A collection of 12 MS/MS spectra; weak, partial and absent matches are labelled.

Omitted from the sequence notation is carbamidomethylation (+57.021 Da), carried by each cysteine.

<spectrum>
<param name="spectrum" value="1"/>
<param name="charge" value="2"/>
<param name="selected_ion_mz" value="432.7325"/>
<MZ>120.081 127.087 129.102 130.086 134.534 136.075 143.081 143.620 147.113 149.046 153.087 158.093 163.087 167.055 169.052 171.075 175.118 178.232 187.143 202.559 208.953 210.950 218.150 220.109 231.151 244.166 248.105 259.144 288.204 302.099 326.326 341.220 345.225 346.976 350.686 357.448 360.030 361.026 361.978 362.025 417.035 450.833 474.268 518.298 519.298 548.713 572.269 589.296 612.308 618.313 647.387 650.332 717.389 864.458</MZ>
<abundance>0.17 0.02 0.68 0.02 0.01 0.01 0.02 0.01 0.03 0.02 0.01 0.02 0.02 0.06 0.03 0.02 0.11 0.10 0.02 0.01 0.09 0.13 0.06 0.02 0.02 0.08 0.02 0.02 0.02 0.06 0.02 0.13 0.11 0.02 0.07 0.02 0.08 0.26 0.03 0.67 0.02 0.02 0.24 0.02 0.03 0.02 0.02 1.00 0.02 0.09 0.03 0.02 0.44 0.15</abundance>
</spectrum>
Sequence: FKDEGIR (good)
Ion assignments:
Imm-F	120.081
y1-NH3	158.093
y1	175.118
b2-NH3	259.144
y2	288.204
internal DEG	302.099
y3	345.225
y6-NH3²⁺	350.686
y4	474.268
y5-NH3	572.269
y5	589.296
y6	717.389
precursor	864.458

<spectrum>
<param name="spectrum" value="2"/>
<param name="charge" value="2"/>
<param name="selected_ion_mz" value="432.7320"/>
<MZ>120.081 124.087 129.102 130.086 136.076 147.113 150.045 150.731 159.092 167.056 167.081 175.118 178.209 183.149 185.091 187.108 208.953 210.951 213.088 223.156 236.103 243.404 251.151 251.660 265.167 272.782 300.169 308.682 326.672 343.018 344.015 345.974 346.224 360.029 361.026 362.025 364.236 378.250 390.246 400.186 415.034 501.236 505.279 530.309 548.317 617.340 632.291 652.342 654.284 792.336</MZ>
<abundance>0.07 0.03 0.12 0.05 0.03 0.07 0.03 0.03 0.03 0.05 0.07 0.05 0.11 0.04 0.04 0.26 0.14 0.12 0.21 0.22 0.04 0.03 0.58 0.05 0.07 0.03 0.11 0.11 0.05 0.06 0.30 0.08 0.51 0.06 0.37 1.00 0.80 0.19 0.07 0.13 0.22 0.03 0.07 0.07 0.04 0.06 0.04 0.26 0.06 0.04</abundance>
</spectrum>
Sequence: unknown

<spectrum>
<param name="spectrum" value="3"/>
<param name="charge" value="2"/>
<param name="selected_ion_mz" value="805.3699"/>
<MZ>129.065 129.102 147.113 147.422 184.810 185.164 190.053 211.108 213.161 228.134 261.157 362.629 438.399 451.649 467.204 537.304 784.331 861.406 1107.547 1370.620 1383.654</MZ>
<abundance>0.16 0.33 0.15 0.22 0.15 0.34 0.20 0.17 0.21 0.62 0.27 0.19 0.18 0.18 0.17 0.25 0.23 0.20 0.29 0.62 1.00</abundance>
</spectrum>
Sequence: none found

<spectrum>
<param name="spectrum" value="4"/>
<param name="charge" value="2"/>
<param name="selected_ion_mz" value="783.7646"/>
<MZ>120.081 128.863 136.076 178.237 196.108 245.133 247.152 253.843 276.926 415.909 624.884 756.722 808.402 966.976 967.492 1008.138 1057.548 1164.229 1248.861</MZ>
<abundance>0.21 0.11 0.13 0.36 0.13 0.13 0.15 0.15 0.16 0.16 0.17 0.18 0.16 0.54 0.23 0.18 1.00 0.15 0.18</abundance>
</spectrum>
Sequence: none found

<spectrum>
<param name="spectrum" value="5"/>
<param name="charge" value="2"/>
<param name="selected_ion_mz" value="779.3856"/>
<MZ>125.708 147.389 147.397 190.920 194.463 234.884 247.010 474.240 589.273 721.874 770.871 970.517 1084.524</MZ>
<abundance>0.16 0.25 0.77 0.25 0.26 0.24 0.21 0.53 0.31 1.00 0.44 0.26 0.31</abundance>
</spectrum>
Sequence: unidentified

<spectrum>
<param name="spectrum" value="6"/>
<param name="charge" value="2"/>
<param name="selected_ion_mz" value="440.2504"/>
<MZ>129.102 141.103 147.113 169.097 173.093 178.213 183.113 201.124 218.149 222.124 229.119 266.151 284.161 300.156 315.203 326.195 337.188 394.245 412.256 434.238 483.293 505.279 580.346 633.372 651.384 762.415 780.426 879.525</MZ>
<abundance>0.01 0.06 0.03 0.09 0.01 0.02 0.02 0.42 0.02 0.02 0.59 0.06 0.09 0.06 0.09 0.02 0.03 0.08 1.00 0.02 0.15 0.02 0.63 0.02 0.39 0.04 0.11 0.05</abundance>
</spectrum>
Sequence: VEAPAPPAK (good)
Ion assignments:
y1-H2O	129.102
internal AP-CO	141.103
y1	147.113
internal AP	169.097
a2	201.124
y2	218.149
b2	229.119
internal PAP	266.151
b3	300.156
y3	315.203
y7²⁺	326.195
internal APAP	337.188
y4-H2O	394.245
y4	412.256
internal PAPPA	434.238
y5	483.293
y6	580.346
y7	651.384
y8-H2O	762.415
y8	780.426

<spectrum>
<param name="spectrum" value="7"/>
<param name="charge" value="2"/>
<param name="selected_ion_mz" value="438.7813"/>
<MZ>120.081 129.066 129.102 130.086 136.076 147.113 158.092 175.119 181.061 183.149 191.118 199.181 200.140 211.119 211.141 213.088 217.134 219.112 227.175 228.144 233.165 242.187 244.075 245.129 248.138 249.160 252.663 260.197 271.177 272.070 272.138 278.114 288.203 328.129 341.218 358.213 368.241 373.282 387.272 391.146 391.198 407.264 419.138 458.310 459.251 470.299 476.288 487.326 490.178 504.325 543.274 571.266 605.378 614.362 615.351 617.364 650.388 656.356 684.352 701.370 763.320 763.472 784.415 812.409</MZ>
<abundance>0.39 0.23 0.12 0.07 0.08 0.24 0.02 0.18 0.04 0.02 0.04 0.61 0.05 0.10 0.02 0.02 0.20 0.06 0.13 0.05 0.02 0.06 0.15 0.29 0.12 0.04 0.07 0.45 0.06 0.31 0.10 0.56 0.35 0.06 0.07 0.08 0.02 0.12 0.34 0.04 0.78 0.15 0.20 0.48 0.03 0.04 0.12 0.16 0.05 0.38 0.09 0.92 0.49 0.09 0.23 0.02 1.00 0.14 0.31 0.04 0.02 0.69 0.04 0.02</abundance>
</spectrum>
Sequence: no confident match

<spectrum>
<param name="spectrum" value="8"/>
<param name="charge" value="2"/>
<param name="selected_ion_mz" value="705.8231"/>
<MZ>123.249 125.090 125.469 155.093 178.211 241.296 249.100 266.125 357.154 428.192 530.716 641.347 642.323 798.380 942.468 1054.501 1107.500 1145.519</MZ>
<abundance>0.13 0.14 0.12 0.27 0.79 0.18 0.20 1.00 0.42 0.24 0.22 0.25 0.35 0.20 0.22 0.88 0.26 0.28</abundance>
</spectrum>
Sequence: unidentified

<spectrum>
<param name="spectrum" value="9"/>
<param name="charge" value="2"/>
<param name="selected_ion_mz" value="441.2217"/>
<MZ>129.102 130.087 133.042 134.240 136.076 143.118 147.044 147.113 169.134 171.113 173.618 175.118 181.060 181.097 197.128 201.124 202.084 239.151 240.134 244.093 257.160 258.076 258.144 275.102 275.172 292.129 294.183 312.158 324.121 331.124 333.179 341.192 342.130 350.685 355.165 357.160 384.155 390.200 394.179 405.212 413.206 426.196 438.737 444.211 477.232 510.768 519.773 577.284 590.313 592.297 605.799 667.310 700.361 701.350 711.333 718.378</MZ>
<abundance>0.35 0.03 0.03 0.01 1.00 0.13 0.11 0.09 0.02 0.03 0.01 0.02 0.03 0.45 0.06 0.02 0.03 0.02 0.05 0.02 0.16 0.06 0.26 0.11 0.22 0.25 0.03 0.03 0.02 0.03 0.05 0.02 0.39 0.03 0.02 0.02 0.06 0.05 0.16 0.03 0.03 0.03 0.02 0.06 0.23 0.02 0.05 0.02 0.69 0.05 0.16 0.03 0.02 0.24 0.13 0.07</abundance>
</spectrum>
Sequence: YQLSDQK (good)
Ion assignments:
y1-H2O	129.102
y1-NH3	130.087
Imm-Y	136.076
y1	147.113
internal LS	201.124
internal DQ	244.093
y2-H2O	257.160
y2-NH3	258.144
b2-NH3	275.102
y2	275.172
b2	292.129
internal SDQ	331.124
y6-H2O²⁺	350.685
y3	390.200
b3	405.212
internal QLSD	444.211
y4	477.232
y5	590.313
y6-H2O	700.361
y6-NH3	701.350
y6	718.378

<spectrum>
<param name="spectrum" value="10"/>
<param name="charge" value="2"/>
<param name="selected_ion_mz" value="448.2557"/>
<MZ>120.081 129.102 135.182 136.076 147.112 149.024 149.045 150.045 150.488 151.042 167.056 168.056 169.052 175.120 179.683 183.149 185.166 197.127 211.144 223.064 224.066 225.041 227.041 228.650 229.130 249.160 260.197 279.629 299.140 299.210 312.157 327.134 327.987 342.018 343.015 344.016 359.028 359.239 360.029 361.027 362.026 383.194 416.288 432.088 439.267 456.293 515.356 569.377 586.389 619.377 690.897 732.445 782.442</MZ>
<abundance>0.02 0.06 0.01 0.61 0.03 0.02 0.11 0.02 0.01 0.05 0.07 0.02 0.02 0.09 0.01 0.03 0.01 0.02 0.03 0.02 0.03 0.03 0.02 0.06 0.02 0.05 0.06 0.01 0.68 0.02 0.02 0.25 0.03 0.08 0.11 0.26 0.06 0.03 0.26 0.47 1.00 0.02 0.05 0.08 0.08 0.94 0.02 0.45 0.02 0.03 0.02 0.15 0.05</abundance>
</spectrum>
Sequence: YYIPLAR (good)
Ion assignments:
Imm-Y	136.076
y1	175.120
internal IP-CO	183.149
internal IP	211.144
y4²⁺	228.650
y2-NH3	229.130
a2	299.140
b2	327.134
y3	359.239
y4-NH3	439.267
y4	456.293
y5	569.377
y6	732.445

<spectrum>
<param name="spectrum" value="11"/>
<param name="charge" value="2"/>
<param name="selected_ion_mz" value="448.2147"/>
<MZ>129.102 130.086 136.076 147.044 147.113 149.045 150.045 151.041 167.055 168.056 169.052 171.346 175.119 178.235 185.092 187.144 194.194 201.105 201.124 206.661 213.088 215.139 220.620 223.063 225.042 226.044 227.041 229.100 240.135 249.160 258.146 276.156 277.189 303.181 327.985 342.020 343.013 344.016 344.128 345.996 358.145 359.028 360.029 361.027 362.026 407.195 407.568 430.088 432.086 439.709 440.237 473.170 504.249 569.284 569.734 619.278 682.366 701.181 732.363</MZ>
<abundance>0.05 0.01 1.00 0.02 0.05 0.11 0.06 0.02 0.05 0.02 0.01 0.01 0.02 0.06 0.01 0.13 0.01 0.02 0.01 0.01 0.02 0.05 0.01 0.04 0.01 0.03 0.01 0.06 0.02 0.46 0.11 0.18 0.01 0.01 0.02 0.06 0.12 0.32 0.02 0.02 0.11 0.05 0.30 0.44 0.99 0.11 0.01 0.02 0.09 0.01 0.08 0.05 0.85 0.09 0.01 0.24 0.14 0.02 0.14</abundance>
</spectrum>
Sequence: YLDPMEK (firm)
Ion assignments:
y1-H2O	129.102
y1-NH3	130.086
Imm-Y	136.076
y1	147.113
internal DP-CO	185.092
internal PM-CO	201.105
internal DP	213.088
internal PM	229.100
a2	249.160
y2-H2O	258.146
y2	276.156
internal DPM	344.128
internal PME	358.145
y3	407.195
internal DPME	473.170
y4	504.249
y5	619.278
y6	732.363

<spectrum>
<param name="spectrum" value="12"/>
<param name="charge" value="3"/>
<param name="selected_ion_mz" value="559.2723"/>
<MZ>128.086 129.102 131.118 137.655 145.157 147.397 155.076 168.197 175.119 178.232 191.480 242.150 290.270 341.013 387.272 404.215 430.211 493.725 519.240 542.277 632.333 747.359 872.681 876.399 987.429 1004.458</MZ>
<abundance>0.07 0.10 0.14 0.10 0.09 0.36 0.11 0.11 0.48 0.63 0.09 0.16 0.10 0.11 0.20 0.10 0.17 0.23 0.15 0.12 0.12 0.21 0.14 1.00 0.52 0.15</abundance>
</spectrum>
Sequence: unassigned

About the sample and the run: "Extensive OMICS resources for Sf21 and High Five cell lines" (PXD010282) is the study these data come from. The study covers Spodoptera frugiperda and Trichoplusia ni. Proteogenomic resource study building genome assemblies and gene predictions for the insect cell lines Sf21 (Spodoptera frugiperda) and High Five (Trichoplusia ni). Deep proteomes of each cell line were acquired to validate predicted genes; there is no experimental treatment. Digested with trypsin. Note that fragments of known charge are reported as if singly charged.